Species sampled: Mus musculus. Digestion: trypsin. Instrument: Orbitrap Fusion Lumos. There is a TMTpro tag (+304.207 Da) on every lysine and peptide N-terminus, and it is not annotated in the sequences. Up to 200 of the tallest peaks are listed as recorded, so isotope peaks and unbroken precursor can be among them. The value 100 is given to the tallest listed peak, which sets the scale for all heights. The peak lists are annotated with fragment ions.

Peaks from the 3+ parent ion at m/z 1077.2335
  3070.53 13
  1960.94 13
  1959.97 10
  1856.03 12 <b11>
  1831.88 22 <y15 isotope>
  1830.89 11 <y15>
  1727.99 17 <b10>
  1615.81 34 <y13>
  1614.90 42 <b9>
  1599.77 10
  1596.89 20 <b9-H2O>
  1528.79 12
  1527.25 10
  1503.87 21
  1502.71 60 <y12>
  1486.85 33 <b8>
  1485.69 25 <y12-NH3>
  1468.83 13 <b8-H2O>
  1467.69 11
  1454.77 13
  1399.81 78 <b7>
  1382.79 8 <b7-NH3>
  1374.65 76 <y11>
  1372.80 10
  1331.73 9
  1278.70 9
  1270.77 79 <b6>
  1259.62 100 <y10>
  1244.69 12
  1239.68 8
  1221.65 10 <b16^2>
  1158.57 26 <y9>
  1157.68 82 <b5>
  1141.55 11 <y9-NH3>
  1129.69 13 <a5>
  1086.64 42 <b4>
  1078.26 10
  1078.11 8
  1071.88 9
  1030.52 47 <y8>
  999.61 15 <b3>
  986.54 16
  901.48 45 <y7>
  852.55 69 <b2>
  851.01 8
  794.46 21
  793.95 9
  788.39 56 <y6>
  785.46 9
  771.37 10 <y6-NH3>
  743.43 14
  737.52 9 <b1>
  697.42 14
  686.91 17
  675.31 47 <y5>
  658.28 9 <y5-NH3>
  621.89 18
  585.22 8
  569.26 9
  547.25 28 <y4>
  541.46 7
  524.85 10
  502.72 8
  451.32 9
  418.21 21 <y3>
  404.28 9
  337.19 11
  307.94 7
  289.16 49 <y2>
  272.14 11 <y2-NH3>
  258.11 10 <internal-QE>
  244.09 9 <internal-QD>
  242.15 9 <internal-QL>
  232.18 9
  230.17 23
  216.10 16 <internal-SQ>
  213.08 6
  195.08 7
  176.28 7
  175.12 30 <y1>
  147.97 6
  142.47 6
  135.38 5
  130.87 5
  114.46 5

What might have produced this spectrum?
KDFSALESQLQDTQELLQEENR (0.99)

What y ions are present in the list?
y1, y2, y3, y4, y5, y6, y7, y8, y9, y10, y11, y12, y13 and y15.

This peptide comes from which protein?
Myosin-9 (Myh9, Q8VDD5), residues 1301 to 1322.